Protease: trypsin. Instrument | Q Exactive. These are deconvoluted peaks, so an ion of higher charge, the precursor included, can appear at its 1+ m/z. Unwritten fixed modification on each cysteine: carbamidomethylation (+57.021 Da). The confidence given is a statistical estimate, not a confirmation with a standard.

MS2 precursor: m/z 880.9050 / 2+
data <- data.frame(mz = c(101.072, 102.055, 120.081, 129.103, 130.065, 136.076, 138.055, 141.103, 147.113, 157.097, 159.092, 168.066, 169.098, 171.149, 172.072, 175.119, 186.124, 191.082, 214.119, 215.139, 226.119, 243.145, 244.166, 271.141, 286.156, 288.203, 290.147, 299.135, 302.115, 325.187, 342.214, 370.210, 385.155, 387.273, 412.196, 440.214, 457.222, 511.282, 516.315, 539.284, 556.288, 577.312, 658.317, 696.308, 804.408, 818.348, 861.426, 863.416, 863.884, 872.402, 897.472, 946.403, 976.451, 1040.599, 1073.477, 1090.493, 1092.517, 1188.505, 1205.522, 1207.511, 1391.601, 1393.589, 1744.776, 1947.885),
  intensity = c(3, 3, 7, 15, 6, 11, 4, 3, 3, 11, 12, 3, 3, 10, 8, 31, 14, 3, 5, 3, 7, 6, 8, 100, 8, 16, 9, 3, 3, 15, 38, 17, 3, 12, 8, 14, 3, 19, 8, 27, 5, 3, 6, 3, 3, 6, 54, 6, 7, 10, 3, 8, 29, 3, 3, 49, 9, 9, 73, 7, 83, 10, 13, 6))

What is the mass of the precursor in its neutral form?
From (m/z − 1.00728) × 2 we get 1759.795 Da.

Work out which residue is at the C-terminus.
Arginine, R.

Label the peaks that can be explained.
175.119 [y1]; 288.203 [y2]; 387.273 [y3]; 516.315 [y4]; 804.408 [y6]; 861.426 [y7]; 976.451 [y8]; 1090.493 [y9]; 1205.522 [y10]; 1391.601 [y11]; 696.308 [y11 2+]; 157.097 [b2]; 271.141 [b3]; 370.210 [b4]; 556.288 [b5]; 1073.477 [y9-NH3]; 1188.505 [y10-NH3]; 129.103 [a2]; 243.145 [a3]; 342.214 [a4]; 172.072 [int(GN)]; 186.124 [int(NV-CO)]; 214.119 [int(NV)]; 286.156 [int(VW)]; 302.115 [int(WD)]; 457.222 [int(GNVW)]; 101.072 [immonium Q]; 102.055 [immonium E]; 159.092 [immonium W]

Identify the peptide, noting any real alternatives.
VGNVWDNDGCQEVIR (0.99)

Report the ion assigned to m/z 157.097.
m/z 157.097 represents b2, namely the first 2 residues (VG), charge 1+.

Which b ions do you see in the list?
b2, b3, b4 and b5.

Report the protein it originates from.
adenylate cyclase (Tb427.BES126.6, B3GVS0), residues 1185 to 1199; number of other genes with the same peptide: 3.